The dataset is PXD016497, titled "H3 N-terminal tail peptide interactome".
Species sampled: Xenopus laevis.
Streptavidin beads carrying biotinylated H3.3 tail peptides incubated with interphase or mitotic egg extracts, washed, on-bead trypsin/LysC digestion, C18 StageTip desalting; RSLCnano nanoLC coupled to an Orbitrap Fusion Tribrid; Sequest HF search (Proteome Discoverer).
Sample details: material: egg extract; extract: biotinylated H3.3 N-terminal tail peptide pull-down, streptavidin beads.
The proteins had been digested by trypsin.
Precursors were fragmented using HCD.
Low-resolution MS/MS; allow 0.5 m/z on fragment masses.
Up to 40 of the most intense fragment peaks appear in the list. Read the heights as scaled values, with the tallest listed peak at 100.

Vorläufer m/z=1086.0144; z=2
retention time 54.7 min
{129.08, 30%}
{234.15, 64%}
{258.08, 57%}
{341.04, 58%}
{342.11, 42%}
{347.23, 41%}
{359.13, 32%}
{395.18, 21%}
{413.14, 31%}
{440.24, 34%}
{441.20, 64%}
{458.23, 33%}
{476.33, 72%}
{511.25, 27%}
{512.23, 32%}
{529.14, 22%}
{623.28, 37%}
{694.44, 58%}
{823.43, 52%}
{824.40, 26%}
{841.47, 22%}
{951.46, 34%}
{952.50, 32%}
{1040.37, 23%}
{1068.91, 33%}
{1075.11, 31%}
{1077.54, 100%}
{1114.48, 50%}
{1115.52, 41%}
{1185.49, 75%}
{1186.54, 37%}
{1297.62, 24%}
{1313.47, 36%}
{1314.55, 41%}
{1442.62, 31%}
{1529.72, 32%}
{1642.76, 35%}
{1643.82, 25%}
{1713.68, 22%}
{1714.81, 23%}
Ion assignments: 129.08 [y1-H2O]; 234.15 [y2]; 258.08 [b2]; 341.04 [b3-H2O]; 347.23 [y3]; 359.13 [b3]; 440.24 [b4-H2O]; 441.20 [b4-NH3]; 458.23 [b4]; 476.33 [y4]; 511.25 [b5-H2O]; 512.23 [b5-NH3]; 529.14 [b5]; 623.28 [y5]; 694.44 [y6]; 823.43 [y7]; 824.40 [y7 13C]; 841.47 [b8-NH3]; 951.46 [y8]; 1040.37 [b10-NH3]; 1114.48 [y9]; 1115.52 [y9 13C]; 1185.49 [y10]; 1186.54 [y10 13C]; 1313.47 [y11]; 1642.76 [y14]; 1643.82 [y14 13C]; 1713.68 [y15]; 1714.81 [y15 13C]
Match: QETVANSQQAYQEAFEISK
Confidence: 0.99
Modified residues: none; Chemical formula: C93H143N25O35; Protein match: 14-3-3 protein beta/alpha-B (ywhab-b, Q8AVQ3); Residues: 139-157; Species: Xenopus laevis